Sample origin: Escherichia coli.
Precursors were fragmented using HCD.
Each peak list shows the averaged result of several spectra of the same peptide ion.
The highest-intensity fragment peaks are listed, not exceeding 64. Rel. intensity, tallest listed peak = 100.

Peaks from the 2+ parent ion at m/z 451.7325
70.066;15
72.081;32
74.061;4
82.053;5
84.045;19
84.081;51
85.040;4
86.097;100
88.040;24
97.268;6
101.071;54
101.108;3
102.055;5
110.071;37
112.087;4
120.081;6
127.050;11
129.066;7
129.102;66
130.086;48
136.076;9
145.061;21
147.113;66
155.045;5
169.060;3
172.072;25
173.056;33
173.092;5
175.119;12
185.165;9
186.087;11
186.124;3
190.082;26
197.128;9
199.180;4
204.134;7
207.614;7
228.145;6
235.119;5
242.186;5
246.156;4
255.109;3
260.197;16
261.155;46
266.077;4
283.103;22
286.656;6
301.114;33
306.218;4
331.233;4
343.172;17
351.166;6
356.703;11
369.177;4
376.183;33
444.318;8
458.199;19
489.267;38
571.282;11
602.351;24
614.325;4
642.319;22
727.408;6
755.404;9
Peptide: DGQIIDGGK
ID confidence: secure
Calculated monoisotopic mass: 901.4505 Da | Bond coverage: 7 of 8 | From protein: Guanine/hypoxanthine permease GhxP (ghxP, P0AF52) | Protein positions: 289-297 | Taxon: Escherichia coli
Marked peaks:
m/z 84.045: immonium Q-NH3
m/z 84.081: immonium K-NH3
m/z 86.097: immonium L/I
m/z 88.040: a(1)+
m/z 101.071: immonium Q
m/z 101.108: immonium K
m/z 129.102: y(1)-H2O+
m/z 130.086: y(1)-NH3+
m/z 145.061: a(2)+
m/z 147.113: y(1)+
m/z 155.045: b(2)-H2O+
m/z 173.056: b(2)+
m/z 186.087: internal GQ
m/z 186.124: y(2)-H2O+
m/z 204.134: y(2)+
m/z 261.155: y(3)+
m/z 283.103: b(3)-H2O+
m/z 301.114: b(3)+
m/z 356.703: y(7)-H2O++
m/z 376.183: y(4)+
m/z 489.267: y(5)+
m/z 602.351: y(6)+